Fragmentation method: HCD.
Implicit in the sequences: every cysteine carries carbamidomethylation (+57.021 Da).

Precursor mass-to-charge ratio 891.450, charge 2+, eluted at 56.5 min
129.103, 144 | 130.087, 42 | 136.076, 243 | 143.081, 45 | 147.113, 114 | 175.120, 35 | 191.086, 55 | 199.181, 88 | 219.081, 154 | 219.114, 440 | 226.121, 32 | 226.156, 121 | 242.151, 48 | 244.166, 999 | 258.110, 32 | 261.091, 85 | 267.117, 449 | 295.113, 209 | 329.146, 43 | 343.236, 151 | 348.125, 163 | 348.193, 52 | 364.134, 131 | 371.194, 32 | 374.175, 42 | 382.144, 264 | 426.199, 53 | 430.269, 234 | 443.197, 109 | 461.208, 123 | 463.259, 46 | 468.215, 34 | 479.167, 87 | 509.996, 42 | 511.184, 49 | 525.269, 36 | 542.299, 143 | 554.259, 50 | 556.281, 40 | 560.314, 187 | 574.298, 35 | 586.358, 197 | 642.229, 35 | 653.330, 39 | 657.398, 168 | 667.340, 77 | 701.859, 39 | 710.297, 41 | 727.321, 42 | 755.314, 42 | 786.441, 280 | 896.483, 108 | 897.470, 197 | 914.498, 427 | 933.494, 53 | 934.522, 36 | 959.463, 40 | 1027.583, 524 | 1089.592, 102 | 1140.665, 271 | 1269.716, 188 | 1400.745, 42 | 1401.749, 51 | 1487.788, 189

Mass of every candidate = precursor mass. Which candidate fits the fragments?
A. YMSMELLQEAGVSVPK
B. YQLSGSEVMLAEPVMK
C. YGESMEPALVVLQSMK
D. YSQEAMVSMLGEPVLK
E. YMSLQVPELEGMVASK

YMSMELLQEAGVSVPK, choice A. Matched b and y ions per candidate: 17 for A, 1 for B, 1 for C, 1 for D and 5 for E.

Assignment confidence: 99%
Labelled peaks: 147.113 = y1 | 244.166 = y2 | 343.236 = y3 | 430.269 = y4 | 586.358 = y6 | 657.398 = y7 | 786.441 = y8 | 914.498 = y9 | 1027.583 = y10 | 1140.665 = y11 | 1269.716 = y12 | 1400.745 = y13 | 1487.788 = y14 | 295.113 = b2 | 382.144 = b3 | 642.229 = b5 | 755.314 = b6 | 129.103 = y1-H2O | 130.087 = y1-NH3 | 226.156 = y2-H2O | 896.483 = y9-H2O | 897.470 = y9-NH3 | 364.134 = b3-H2O | 267.117 = a2 | 727.321 = a6 | 191.086 = internal-MS-CO | 219.081 = internal-MS | 242.151 = internal-LQ | 258.110 = internal-QE | 261.091 = internal-ME | 329.146 = internal-QEA | 348.125 = internal-SME | 371.194 = internal-LQE | 374.175 = internal-MEL | 461.208 = internal-SMEL | 479.167 = internal-MSME | 136.076 = imm(Y) | 1401.749 = y13 isotope